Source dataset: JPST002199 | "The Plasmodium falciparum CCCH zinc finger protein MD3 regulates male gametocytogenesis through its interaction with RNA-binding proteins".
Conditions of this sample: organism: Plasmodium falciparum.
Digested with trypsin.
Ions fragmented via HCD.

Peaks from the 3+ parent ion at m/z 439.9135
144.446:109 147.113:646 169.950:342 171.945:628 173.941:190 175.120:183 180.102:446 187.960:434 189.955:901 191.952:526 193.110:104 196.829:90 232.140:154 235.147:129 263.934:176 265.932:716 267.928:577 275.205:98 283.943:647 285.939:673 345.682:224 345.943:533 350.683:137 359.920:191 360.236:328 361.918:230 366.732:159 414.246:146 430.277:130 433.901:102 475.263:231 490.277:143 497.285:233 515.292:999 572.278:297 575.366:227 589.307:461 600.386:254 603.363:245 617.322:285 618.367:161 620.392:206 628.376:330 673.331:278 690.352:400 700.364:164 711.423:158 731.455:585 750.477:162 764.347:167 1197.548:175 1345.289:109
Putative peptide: SRGITITNDKGR
Confidence: near certain, 99%
Mods: none; Theoretical neutral mass: 1316.7161 Da; Precursor mass error: +2.0 ppm; Intensity explained: 29%; Bonds covered: 8 of 11; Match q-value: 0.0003; Order taken from the database: S1-I4
Peak annotations: 175.120 y1; 232.140 y2; 345.682 y6²⁺; 360.236 y3; 414.246 b4; 475.263 y4; 497.285 b5-H2O; 515.292 b5; 572.278 y5-NH3; 589.307 y5; 600.386 a6; 628.376 b6; 673.331 y6-NH3; 690.352 y6; 711.423 b7-H2O